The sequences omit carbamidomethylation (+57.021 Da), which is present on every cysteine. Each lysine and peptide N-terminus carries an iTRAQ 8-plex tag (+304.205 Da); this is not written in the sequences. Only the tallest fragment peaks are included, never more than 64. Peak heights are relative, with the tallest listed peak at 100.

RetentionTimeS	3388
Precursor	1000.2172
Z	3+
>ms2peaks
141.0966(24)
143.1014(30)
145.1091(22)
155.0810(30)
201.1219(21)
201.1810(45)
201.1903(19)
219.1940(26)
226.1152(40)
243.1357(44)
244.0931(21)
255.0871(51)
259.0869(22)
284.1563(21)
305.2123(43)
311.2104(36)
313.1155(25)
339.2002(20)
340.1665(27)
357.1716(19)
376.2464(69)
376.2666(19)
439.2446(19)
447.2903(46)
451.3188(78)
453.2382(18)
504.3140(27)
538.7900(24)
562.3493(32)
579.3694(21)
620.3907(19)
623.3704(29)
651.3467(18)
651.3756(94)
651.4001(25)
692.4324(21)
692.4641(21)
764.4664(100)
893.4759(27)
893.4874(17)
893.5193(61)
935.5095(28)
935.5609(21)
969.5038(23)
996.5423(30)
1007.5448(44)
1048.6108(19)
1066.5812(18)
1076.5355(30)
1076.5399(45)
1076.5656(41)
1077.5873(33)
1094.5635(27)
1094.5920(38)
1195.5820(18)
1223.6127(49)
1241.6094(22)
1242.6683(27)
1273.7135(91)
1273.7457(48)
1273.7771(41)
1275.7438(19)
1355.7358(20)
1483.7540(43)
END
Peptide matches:
#1 AAGFIENSFLELEPGAINELQK (confidence 0.50)
#2 AAGFIENSFLELEPGALNELQK (confidence 0.50)
These differ only by I and L, which have the same mass.
Labelled peaks under the best match: b5 = 764.4664, b4 = 651.3756, y1 = 451.3188, b1 = 376.2464, b6 = 893.5193, b9-H2O = 1223.6127, y9 = 1273.7457, b2 = 447.2903, IE internal = 243.1357, b7 = 1007.5448, b11 = 1483.7540, tag ion = 305.2123, b8-H2O = 1076.5656, b8 = 1094.5920, y2-NH3 = 562.3493, PG internal = 155.0810, y15^2 = 996.5423, b3 = 504.3140, y3 = 692.4641, y5 = 935.5609, y2 = 579.3694, EN internal = 244.0931, y6 = 1048.6108, a8 = 1066.5812

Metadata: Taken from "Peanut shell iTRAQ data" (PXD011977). Organism(s): Arachis hypogaea. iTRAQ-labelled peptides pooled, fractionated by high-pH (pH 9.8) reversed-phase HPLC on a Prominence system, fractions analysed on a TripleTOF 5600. Conditions of this sample: run type: fraction series; material: shell; extract: high-pH reversed-phase peptide fraction; itraq channels: mixed treatment conditions. Digested with trypsin. These spectra were measured on TripleTOF 5600.